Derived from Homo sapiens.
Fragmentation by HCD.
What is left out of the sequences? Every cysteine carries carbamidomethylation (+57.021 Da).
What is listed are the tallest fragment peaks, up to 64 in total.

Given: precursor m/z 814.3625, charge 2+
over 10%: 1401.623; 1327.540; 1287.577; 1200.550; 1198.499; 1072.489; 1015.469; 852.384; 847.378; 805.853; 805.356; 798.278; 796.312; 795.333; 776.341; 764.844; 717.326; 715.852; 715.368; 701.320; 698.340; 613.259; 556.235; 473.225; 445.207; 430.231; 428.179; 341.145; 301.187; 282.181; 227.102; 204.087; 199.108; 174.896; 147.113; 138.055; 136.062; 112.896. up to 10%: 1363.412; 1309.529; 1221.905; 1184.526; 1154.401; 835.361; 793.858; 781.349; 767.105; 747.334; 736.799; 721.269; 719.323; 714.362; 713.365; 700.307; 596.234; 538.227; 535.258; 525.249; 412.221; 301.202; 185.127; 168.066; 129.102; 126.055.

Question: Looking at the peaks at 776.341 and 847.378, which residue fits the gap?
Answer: Gap: 71.037 | Match: alanine (A) | Residue mass: 71.037

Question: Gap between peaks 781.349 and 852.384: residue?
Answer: The gap comes to 71.035. The residue that fits is alanine (A), residue mass 71.037.

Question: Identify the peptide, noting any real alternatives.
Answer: PENSQGPAAGSSDEPGK
Reliability: near certain, 99%

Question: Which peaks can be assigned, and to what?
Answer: 147.113 is y1 | 301.187 is y3 | 430.231 is y4 | 719.323 is y7 | 776.341 is y8 | 847.378 is y9 | 1015.469 is y11 | 1072.489 is y12 | 1200.550 is y13 | 1287.577 is y14 | 1401.623 is y15 | 701.320 is y15 2+ | 227.102 is b2 | 341.145 is b3 | 428.179 is b4 | 556.235 is b5 | 613.259 is b6 | 781.349 is b8 | 852.384 is b9 | 1198.499 is b13 | 1327.540 is b14 | 129.102 is y1-H2O | 412.221 is y4-H2O | 538.227 is b5-H2O | 596.234 is b6-NH3 | 835.361 is b9-NH3 | 1309.529 is b14-H2O | 199.108 is a2 | 805.356 is precursor-H2O 2+ | 805.853 is precursor-NH3 2+

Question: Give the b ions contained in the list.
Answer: b2, b3, b4, b5, b6, b8, b9, b13 and b14.